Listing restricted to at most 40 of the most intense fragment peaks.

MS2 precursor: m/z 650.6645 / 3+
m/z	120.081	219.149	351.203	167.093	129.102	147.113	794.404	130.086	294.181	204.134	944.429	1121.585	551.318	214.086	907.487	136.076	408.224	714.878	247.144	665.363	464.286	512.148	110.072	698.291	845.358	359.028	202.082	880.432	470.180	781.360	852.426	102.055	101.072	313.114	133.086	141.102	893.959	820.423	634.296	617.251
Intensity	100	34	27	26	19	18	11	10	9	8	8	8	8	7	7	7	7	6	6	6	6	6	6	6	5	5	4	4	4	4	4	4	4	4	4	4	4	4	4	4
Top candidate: VFM(ox)QH(cam)IDVLENSLGFK (0.70) or anything else (0.30)
Precursor neutral mass: 1948.972 Da
Fragment matches: 101.07 (imm(Q)), 102.06 (imm(E)), 110.07 (imm(H)), 120.08 (imm(F)), 129.10 (y1-18), 130.09 (y1-17), 147.11 (y1), 202.08 (internal NS), 219.15 (a2), 247.14 (b2), 294.18 (y2), 351.20 (y3), 464.29 (y4), 470.18 (internal M(ox)QH(cam)), 551.32 (y5), 617.25 (internal FM(ox)QH(cam)), 665.36 (y6), 714.88 (y12^2), 794.40 (y7), 820.42 (y14-64^2), 852.43 (y14^2), 880.43 (b7-64), 907.49 (y8), 944.43 (b7), 1121.59 (y10)

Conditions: Sample species: Rattus norvegicus. Sample details: method: nanoLC-MS/MS, data-dependent acquisition, label-free. Enzyme used for proteolysis: trypsin.